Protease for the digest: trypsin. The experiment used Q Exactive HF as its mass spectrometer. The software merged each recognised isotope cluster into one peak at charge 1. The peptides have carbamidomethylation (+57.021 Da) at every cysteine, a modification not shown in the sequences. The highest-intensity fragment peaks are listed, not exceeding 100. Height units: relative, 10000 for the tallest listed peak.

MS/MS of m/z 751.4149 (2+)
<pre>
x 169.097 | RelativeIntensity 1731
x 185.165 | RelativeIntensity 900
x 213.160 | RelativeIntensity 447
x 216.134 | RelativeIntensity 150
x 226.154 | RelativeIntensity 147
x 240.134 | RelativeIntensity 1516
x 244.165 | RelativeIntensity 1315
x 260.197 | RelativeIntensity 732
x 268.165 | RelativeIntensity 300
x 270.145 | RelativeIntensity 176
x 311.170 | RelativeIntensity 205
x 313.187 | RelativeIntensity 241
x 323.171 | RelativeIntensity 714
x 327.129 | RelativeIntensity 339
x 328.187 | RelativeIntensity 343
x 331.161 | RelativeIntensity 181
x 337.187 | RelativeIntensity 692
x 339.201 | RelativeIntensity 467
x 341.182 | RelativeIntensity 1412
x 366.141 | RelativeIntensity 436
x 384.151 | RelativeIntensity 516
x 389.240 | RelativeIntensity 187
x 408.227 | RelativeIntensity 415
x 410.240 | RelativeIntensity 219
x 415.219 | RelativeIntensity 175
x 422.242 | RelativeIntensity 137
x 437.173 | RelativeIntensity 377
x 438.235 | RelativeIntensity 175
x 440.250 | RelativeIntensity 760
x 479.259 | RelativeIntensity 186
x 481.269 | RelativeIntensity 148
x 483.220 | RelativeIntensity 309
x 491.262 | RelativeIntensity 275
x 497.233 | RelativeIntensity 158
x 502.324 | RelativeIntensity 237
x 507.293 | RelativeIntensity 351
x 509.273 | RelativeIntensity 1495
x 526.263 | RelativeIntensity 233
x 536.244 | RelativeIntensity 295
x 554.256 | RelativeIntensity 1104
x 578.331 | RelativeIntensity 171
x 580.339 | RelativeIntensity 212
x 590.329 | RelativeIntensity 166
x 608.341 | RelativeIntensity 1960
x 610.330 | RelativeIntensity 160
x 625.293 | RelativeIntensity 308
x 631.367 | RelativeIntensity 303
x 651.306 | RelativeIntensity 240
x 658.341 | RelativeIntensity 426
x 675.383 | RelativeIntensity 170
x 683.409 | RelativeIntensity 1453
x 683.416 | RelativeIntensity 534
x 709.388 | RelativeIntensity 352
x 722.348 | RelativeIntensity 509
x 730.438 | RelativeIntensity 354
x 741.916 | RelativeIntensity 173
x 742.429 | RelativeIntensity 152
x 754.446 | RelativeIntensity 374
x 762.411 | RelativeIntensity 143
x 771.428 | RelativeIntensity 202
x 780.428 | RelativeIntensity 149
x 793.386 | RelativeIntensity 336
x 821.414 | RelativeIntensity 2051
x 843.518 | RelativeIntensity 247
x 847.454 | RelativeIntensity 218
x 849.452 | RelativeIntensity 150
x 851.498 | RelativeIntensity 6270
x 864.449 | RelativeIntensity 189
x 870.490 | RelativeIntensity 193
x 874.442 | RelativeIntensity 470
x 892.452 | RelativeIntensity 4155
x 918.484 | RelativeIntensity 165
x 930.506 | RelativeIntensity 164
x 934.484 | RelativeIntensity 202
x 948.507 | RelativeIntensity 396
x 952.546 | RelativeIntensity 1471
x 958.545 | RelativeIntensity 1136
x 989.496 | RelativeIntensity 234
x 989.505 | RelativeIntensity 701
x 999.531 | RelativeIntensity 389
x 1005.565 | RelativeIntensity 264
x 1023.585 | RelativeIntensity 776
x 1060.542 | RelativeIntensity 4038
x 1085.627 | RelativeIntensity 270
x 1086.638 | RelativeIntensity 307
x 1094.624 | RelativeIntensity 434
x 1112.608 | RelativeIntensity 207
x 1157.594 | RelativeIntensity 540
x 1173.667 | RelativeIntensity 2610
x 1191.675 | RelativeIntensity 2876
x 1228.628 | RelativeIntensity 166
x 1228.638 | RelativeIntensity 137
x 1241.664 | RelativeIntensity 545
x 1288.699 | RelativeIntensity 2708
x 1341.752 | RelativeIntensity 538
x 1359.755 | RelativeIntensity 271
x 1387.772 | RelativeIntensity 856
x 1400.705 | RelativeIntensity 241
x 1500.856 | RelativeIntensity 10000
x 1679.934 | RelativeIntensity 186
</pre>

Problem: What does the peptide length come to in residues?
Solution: It has 17 residues.

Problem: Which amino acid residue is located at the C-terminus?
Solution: That is lysine (K).

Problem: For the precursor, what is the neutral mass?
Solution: 1500.815 Da, obtained as 2 × (m/z − 1.00728).

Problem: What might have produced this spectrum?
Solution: AAPAPAATPAPTAAVPK (almost certain)

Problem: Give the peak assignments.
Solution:
mz,ion
226.154,y2-18
240.134,b3
244.165,y2
268.165,AVP internal
270.145,ATP internal
311.170,b4
337.187,APAP internal
339.201,AAVP internal
341.182,PAAT internal
408.227,b5
438.235,PAATP internal
440.250,PTAAV internal
479.259,b6
509.273,PAPAAT internal
683.409,y7
754.446,y8
851.498,y9
952.546,y10
999.531,b12-18
1005.565,y11-18
1023.585,y11
1094.624,y12
1173.667,y13-18
1191.675,y13
1341.752,y15-18
1359.755,y15

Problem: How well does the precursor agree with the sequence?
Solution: The expected m/z is 751.4223, making the error -9.8 ppm.

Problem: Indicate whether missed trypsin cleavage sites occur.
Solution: Missed sites: 0.